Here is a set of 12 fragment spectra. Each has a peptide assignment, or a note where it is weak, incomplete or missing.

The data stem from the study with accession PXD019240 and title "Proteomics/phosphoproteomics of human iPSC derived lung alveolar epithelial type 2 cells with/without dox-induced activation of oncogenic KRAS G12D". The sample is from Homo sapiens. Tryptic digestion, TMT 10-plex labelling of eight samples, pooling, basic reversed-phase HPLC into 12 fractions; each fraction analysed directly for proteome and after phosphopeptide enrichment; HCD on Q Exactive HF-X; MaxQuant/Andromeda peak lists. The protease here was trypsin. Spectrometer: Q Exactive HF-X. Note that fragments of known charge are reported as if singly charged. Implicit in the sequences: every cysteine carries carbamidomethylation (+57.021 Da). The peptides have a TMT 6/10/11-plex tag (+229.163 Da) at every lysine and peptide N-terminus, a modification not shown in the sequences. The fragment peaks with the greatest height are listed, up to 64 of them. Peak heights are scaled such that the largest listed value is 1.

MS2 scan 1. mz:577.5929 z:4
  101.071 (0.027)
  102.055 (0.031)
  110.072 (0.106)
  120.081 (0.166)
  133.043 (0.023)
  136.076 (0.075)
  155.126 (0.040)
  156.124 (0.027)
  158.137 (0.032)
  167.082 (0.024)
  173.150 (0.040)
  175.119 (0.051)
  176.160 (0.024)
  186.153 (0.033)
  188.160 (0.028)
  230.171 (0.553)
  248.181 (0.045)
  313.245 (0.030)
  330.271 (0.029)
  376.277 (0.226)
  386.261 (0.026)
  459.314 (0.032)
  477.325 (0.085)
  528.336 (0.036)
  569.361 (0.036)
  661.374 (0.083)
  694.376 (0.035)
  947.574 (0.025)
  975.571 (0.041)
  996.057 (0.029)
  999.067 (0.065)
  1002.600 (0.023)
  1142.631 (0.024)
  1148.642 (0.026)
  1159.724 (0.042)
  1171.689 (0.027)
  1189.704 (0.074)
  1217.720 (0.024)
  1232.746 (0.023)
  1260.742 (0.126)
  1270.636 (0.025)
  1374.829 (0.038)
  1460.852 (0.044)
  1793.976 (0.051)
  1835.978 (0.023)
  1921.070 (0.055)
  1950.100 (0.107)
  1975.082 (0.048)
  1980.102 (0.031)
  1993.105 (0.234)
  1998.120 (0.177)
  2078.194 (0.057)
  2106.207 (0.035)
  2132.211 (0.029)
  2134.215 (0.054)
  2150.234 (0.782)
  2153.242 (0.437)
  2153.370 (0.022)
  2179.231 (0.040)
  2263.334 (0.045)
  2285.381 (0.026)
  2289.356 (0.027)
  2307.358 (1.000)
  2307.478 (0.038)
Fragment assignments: no ion series assigned
Potential peptides: unassigned

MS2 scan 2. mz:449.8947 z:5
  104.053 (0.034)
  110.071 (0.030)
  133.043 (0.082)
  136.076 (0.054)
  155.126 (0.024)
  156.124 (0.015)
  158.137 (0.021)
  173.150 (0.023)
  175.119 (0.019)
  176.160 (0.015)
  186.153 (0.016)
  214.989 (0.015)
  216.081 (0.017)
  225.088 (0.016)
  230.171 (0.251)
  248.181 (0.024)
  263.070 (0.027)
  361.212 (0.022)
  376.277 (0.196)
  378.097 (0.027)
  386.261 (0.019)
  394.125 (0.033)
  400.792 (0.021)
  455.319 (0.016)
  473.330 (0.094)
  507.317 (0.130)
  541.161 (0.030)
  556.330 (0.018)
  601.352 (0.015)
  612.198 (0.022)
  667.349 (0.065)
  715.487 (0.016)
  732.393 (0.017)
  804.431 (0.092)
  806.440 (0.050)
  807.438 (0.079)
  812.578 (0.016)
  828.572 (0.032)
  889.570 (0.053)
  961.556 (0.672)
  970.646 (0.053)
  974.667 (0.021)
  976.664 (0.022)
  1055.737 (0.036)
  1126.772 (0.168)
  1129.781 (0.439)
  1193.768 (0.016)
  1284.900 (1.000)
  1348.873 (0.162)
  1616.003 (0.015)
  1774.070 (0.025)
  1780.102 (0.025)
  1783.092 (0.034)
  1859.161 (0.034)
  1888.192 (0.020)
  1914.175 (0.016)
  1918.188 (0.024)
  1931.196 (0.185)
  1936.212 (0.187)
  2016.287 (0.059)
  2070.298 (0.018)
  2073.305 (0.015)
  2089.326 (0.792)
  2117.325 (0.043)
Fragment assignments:
  376.28 y1 +K
  473.33 y2 +P
  1284.90 y5 +PKK
  361.21 b1 +M
  961.56 b5
  455.32 y2-H2O
  812.58 y3-H2O
  601.35 AKGD internal
  104.05 imm M
  230.17 cleaved tag
Potential peptides:
1. MAKGDPKKPK (moderate)

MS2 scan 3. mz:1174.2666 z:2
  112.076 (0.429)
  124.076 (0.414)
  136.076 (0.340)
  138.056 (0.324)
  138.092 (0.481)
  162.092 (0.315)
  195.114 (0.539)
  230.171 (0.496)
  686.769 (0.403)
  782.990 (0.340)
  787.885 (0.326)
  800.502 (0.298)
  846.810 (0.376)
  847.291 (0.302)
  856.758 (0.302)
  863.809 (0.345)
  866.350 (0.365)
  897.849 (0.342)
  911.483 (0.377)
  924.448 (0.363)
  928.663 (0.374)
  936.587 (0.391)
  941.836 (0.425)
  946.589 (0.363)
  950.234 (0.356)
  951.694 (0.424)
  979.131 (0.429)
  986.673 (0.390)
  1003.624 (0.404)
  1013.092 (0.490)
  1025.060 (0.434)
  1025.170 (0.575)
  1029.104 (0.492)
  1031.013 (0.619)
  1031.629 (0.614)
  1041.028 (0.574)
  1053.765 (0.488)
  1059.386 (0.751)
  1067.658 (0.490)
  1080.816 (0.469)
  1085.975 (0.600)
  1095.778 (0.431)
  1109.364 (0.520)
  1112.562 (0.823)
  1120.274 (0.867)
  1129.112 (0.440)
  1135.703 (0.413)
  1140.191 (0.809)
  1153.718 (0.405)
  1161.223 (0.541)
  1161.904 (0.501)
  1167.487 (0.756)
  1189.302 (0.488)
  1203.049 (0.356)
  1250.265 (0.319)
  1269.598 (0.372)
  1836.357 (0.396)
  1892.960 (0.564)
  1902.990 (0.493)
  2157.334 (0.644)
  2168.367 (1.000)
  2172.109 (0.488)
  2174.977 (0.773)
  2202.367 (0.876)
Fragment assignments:
  230.17 cleaved tag
Potential peptides:
1. AVAPPAKVPEVPKK (low)

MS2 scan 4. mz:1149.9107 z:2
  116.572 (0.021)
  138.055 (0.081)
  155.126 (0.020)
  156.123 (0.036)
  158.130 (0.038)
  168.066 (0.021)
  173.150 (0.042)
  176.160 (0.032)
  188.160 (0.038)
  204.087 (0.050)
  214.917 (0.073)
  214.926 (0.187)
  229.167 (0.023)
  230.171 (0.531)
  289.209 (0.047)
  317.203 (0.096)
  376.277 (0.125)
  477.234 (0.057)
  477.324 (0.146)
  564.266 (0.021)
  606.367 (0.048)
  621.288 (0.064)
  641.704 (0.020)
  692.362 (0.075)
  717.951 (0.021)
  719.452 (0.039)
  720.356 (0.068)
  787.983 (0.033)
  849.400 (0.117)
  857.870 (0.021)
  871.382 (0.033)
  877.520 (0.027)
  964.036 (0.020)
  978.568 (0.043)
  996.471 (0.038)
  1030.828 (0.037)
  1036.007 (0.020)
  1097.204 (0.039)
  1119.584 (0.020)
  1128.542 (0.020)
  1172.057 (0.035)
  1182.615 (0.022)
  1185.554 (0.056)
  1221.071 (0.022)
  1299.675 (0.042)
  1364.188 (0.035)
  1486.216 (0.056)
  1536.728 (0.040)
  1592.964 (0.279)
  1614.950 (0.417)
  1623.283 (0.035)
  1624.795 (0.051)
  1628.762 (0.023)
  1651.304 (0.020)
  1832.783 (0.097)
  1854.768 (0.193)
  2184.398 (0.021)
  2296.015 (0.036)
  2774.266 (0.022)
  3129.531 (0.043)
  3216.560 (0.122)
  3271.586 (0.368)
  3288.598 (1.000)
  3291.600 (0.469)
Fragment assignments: no ion series assigned
Potential peptides: unknown

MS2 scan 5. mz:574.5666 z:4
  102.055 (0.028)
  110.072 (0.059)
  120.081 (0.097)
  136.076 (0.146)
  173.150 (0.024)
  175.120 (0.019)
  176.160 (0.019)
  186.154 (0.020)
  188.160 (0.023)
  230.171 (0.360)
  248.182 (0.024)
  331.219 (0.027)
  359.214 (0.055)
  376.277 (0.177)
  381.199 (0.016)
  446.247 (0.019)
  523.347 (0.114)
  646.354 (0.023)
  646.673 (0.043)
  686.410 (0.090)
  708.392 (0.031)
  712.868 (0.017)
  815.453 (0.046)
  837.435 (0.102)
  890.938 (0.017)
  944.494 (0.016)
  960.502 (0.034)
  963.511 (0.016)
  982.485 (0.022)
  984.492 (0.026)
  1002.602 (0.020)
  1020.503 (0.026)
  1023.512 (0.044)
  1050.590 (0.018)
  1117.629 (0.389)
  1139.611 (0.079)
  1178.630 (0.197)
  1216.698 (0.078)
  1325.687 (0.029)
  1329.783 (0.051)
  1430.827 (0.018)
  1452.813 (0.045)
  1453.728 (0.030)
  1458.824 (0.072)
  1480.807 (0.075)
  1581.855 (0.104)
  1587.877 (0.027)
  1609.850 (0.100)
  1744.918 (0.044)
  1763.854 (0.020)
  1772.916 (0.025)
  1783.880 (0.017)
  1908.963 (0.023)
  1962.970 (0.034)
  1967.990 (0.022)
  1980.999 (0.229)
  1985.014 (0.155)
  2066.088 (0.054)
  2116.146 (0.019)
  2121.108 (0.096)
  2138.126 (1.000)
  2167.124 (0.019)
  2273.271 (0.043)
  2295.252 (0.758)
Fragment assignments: no ion series assigned
Potential peptides: unidentified

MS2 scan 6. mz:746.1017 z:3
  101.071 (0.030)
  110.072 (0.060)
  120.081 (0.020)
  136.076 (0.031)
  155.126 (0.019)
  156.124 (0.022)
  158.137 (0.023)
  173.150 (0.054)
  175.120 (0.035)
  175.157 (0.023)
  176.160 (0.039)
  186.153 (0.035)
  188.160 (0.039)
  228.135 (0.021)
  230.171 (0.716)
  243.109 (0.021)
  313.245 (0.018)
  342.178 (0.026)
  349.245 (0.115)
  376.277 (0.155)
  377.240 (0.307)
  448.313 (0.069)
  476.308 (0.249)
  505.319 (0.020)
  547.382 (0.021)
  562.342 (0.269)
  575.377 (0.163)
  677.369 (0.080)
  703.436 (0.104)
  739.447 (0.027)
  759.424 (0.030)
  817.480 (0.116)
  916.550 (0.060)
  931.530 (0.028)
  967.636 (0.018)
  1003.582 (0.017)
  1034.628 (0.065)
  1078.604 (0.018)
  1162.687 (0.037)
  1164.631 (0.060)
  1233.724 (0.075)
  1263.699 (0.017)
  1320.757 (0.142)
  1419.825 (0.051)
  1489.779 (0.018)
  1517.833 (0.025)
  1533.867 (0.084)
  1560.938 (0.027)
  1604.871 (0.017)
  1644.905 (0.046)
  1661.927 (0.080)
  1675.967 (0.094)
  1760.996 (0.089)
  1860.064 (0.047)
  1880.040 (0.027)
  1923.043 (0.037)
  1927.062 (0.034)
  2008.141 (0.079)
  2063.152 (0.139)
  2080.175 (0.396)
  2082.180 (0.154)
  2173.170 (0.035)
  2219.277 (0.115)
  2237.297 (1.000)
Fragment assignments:
  376.28 y1 +K
  505.32 y2 +E
  562.34 y3 +G
  677.37 y4 +D
  1034.63 y5 +K
  1162.69 y6 +Q
  1233.72 y7 +A
  1320.76 y8 +S
  1419.83 y9 +V
  1533.87 y10 +N
  1661.93 y11 +Q
  1761.00 y12 +V
  1860.06 y13 +V
  377.24 b1 +F
  476.31 b2 +V
  575.38 b3 +V
  703.44 b4 +Q
  817.48 b5 +N
  916.55 b6 +V
  1003.58 b7 +S
  1644.91 y11-NH3
  349.25 a1
  448.31 a2
  547.38 a3
  228.14 VQ internal
  243.11 QN internal
  342.18 VQN internal
  101.07 imm Q
  120.08 imm F
  230.17 cleaved tag
Potential peptides:
1. FVVQNVSAQKDGEK (very high)
PTMs: only the fixed ones
Elemental formula: C91[13C]12H169N22[15N]3O29
Calculated mass: 2235.2832 Da
Source protein: Heat shock protein 105 kDa (HSPH1, Q92598)
Residues: 462-475
Protein's organism: Homo sapiens
Order not fixed by the main ion series: none

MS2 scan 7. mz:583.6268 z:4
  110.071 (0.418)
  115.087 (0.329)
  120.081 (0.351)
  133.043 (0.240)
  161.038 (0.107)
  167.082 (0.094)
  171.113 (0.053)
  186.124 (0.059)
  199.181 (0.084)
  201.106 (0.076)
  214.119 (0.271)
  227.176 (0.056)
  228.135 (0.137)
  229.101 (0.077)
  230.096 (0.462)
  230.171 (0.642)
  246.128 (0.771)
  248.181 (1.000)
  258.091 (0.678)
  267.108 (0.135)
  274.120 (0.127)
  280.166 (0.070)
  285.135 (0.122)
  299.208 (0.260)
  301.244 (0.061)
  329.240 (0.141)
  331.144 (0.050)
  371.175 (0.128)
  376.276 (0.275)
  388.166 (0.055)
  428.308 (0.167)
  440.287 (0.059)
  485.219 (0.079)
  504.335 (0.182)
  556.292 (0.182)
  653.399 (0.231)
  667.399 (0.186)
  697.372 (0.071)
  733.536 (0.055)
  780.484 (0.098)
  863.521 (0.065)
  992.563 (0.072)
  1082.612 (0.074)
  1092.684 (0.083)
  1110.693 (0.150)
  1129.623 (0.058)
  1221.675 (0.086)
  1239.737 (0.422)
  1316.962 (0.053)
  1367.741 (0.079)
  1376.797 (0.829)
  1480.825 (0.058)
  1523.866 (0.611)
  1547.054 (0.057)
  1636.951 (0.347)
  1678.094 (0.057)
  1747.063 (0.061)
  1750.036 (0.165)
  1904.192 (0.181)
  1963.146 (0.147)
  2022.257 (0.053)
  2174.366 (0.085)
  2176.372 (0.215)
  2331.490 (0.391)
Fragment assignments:
  376.28 y1 +K
  733.54 y2 +K
  1316.96 y5 +ILK
  1547.05 y7 +TE
  1678.09 y8 +M
  1904.19 y10 +PE
  329.24 b1 +V
  428.31 b2 +V
  301.24 a1
  2331.49 parent
  230.17 cleaved tag
Potential peptides:
1. VVPEMTEILKKK (high)
PTMs: only the fixed ones
Elemental formula: C96[13C]16H195N19[15N]4O26S
Calculated mass: 2330.4783 Da
Source protein: Electron transfer flavoprotein subunit alpha, mitochondrial (ETFA, P13804)
Residues: 322-333
Protein's organism: Homo sapiens
Order not fixed by the main ion series: P3-E4, T6-E7, I8-K10

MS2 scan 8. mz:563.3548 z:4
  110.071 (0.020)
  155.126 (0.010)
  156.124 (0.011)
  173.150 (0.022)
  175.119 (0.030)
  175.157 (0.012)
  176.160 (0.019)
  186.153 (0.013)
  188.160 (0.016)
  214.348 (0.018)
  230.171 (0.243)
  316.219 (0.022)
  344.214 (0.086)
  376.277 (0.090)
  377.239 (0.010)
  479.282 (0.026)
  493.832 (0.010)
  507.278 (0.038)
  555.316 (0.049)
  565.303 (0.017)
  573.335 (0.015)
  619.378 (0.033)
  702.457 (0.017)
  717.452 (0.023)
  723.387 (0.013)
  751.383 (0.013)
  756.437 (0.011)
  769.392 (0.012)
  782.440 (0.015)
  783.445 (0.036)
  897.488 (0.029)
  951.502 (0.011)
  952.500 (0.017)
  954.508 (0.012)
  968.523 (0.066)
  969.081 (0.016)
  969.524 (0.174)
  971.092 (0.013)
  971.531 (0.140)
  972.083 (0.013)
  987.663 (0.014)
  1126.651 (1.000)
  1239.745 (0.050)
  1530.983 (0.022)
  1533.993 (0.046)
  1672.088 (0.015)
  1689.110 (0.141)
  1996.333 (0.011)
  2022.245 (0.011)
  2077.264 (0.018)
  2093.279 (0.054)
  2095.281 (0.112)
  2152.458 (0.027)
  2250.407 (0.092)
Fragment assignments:
  376.28 y1 +K
  377.24 b1 +F
  2250.41 parent
  230.17 cleaved tag
Potential peptides:
1. FVVEKAEQQKK (low)

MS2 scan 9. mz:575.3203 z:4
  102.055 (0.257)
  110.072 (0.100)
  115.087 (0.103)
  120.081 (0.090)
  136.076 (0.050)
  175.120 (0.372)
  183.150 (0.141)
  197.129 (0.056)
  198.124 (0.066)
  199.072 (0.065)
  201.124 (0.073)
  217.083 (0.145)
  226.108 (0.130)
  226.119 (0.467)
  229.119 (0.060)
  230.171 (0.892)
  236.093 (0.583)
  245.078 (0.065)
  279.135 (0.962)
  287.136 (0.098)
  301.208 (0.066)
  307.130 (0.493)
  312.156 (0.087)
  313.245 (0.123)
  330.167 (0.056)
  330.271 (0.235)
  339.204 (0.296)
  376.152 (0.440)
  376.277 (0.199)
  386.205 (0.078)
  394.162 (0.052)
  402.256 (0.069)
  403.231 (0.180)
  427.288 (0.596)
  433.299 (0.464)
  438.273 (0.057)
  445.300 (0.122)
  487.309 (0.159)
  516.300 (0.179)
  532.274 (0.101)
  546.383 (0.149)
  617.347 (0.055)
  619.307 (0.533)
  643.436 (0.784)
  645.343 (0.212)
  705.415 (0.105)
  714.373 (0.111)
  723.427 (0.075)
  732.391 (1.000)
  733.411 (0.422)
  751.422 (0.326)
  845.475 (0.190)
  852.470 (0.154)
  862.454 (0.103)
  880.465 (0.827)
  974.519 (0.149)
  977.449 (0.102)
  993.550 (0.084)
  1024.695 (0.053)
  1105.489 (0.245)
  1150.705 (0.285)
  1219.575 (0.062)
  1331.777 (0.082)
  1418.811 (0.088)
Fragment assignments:
  376.28 y1 +K
  433.30 y2 +G
  546.38 y3 +I
  643.44 y4 +P
  301.21 b1 +A
  402.26 b2 +T
  516.30 b3 +N
  645.34 b4 +E
  1105.49 b8
  617.35 a4
  102.06 imm E
  230.17 cleaved tag
Potential peptides:
1. ATNESEDEIPQLVPIGK (very high)
PTMs: only the fixed ones
Elemental formula: C95[13C]8H170N22[15N]2O34
Calculated mass: 2297.2520 Da
Source protein: Ribosomal L1 domain-containing protein 1 (RSL1D1, O76021)
Residues: 357-373
Protein's organism: Homo sapiens
Order not fixed by the main ion series: S5-E8, I9-V13

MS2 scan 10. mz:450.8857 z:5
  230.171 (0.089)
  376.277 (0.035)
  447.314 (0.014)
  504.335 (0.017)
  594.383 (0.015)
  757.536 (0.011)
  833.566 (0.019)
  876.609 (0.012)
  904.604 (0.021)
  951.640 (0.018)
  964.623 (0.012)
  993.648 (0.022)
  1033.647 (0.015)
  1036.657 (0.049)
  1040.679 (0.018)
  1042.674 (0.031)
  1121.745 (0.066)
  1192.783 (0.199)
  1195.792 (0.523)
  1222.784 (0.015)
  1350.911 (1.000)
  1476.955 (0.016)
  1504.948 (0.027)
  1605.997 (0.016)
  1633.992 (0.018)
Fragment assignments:
  376.28 y1 +K
  504.34 y2 +Q
  833.57 b3 +KVF
  904.60 b4 +A
  1033.65 b5 +E
  1504.95 b7 +NK
  1633.99 b8 +E
  876.61 a4
  1476.96 a7
  1606.00 a8
  230.17 cleaved tag
Potential peptides:
1. KVFAENKEIQK (high)
PTMs: only the fixed ones
Elemental formula: C92[13C]16H180N20[15N]4O26
Calculated mass: 2249.3919 Da
Source protein: Anterior gradient protein 2 homolog (AGR2, O95994)
Residues: 89-99
Protein's organism: Homo sapiens
Order not fixed by the main ion series: K1-F3, N6-K7

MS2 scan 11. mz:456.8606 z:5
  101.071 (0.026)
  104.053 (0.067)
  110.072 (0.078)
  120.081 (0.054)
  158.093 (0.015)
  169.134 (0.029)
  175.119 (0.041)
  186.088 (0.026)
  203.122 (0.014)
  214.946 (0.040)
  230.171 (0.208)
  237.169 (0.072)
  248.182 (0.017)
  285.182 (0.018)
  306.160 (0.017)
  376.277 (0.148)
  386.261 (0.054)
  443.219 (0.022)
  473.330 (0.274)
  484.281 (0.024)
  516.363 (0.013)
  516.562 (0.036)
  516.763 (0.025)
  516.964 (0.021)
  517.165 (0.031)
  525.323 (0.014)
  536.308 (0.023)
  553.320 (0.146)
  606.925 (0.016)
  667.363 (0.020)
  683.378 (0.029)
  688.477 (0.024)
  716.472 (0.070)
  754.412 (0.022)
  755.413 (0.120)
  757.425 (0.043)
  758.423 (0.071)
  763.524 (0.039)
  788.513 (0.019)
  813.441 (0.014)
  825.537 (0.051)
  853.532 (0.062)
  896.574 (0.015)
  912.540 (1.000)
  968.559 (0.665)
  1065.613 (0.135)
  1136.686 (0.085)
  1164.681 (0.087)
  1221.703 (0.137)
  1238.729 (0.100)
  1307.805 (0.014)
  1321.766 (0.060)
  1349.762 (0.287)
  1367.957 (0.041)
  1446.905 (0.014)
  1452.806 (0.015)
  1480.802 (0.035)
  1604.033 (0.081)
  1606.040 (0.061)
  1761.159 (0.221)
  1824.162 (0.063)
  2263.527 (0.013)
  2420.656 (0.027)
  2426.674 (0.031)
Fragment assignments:
  376.28 y1 +K
  473.33 y2 +P
  237.17 y2++
  716.47 b2 +KE
  853.53 b3 +H
  285.18 b3+++
  968.56 b4 +D
  1065.61 b5 +P
  1164.68 b6 +V
  1221.70 b7 +G
  1349.76 b8 +Q
  1480.80 b9 +M
  688.48 a2
  825.54 a3
  1136.69 a6
  1321.77 a8
  1452.81 a9
  158.09 GQ-CO internal
  186.09 GQ internal
  101.07 imm Q
  104.05 imm M
  110.07 imm H
  230.17 cleaved tag
Potential peptides:
1. KEHDPVGQMVNNPK (very high)
PTMs: only the fixed ones
Elemental formula: C91[13C]12H169N24[15N]3O28S
Calculated mass: 2279.2665 Da
Source protein: Exportin-2 (CSE1L, P55060)
Residues: 912-925
Protein's organism: Homo sapiens
Order not fixed by the main ion series: K1-E2, V10-N12

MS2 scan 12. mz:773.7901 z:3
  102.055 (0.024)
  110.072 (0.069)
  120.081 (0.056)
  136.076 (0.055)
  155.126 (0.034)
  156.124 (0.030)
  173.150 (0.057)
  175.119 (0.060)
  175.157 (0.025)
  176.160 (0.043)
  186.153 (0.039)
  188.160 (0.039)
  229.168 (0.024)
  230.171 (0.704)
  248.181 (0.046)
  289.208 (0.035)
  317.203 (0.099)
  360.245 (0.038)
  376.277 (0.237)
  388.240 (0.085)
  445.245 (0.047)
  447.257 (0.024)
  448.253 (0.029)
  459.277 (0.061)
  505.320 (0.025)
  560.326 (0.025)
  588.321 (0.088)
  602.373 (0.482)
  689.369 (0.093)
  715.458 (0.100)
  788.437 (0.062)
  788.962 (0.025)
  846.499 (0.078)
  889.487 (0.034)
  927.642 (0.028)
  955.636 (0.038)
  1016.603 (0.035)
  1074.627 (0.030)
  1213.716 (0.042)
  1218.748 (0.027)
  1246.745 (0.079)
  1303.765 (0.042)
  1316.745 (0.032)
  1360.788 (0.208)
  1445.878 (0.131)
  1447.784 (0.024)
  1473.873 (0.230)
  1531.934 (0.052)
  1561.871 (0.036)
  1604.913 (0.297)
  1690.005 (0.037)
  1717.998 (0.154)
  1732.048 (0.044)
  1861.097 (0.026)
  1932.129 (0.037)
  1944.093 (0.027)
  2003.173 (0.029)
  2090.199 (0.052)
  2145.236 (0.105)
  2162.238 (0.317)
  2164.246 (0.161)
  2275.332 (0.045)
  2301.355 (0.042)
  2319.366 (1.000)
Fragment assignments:
  376.28 y1 +K
  505.32 y2 +E
  602.37 y3 +P
  715.46 y4 +L
  846.50 y5 +M
  1016.60 y7 +GI
  1531.93 y10 +TKG
  1732.05 y12 +TV
  1861.10 y13 +E
  1932.13 y14 +A
  2003.17 y15 +A
  317.20 b1 +S
  388.24 b2 +A
  459.28 b3 +A
  588.32 b4 +E
  689.37 b5 +T
  788.44 b6 +V
  889.49 b7 +T
  1246.75 b8 +K
  1303.77 b9 +G
  1360.79 b10 +G
  1473.87 b11 +I
  1604.91 b12 +M
  1718.00 b13 +L
  1944.09 b15 +PE
  289.21 a1
  360.25 a2
  560.33 a4
  1218.75 a8
  1445.88 a11
  1690.01 a13
  2319.37 parent
  102.06 imm E
  230.17 cleaved tag
Potential peptides:
1. SAAETVTKGGIMLPEK (very high)
PTMs: only the fixed ones
Elemental formula: C94[13C]12H182N21[15N]3O30S
Calculated mass: 2318.3488 Da
Source protein: 10 kDa heat shock protein, mitochondrial (HSPE1, P61604)
Residues: 21-36
Protein's organism: Homo sapiens
Order not fixed by the main ion series: none